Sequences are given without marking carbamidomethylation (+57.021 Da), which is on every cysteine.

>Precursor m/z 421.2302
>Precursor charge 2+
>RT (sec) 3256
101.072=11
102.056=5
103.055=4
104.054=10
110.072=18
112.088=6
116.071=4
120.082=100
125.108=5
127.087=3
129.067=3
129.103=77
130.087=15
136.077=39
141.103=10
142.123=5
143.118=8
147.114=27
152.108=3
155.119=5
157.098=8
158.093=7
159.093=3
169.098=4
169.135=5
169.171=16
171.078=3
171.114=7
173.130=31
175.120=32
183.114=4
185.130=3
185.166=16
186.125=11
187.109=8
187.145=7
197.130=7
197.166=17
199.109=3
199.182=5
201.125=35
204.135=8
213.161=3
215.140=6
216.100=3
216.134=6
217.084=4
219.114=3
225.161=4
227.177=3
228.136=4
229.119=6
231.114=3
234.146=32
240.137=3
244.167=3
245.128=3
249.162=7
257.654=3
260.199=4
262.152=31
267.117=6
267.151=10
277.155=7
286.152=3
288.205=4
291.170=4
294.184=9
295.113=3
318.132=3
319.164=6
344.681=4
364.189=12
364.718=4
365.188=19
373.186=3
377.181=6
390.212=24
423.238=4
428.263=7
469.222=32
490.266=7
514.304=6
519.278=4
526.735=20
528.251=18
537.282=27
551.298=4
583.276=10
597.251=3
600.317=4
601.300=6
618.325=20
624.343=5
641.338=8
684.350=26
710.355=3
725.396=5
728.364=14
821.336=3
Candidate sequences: {"LSIYMSK": "99%"}
Molecular formula: C38H64N8O11S | Calculated monoisotopic mass: 840.4415 Da | Explained intensity: 32% | Bonds covered: 6 of 6 | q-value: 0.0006 | Source protein: Peroxin-3 (PEX3, A0A1D8PE25) | Residues: 133-139 | Measured neutral mass: 840.446 Da
Fragment annotation: 147.114 y(1); 234.146 y(2); 365.188 y(3); 528.251 y(4); 641.338 y(5); 728.364 y(6); 201.125 b(2); 129.103 y(1)-H2O; 130.087 y(1)-NH3; 216.134 y(2)-H2O; 710.355 y(6)-H2O; 183.114 b(2)-H2O; 173.130 a(2); 364.189 internal SIY; 104.054 M immonium; 136.077 Y immonium

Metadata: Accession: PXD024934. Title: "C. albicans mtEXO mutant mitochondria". The sample comes from Candida albicans. Conditions of this sample: material: isolated mitochondria; extract: FASP trypsin digest. Protein digestion was performed with trypsin. The instrument was LTQ Orbitrap Elite, and the fragmentation method was HCD.